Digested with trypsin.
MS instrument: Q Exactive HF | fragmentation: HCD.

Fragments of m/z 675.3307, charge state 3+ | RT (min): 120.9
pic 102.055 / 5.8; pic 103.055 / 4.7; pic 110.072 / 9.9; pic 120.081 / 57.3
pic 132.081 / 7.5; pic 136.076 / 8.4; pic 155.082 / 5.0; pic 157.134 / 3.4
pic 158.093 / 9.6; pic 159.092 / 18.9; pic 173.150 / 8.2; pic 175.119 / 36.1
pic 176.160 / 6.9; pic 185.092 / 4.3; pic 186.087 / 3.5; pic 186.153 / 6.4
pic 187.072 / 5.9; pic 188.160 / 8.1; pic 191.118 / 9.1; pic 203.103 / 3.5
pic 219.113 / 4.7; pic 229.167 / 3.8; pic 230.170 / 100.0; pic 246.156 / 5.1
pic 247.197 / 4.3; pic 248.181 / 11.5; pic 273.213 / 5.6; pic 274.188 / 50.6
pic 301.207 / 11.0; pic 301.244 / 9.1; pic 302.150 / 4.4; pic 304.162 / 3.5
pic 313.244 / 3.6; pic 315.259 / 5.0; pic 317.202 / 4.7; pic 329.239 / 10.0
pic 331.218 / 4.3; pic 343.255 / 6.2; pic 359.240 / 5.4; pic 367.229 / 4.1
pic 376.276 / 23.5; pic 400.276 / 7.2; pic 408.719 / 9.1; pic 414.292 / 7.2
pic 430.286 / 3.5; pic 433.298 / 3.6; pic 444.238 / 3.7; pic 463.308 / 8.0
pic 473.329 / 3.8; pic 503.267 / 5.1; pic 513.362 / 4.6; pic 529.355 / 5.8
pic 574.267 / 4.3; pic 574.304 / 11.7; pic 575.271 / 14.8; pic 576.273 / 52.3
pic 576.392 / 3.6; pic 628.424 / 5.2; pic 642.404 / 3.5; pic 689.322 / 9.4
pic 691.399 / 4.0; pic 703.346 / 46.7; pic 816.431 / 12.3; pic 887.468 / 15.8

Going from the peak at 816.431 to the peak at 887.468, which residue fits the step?
gap=71.037; residue=alanine (A); residue mass=71.037

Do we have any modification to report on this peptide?
Yes. To report: a TMT 6/10/11-plex tag on the N-terminus.

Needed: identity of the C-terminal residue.
It is arginine (R).

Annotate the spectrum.
102.055 immonium E, 120.081 immonium F, 158.093 y1-NH3, 175.119 y1, 230.170 tag ion, 274.188 y2, 317.202 b1, 503.267 b3, 574.304 b4, 689.322 y7, 703.346 b5, 816.431 b6, 887.468 b7

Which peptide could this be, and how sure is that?
(+229.16)-SEGAEIAFATEGGGEDVR
Est. probability: 99%

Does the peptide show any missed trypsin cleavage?
There are none.

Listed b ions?
b1, b3, b4, b5, b6 and b7.

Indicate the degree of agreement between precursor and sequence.
Since the calculated m/z is 675.3305, the error works out to +0.3 ppm.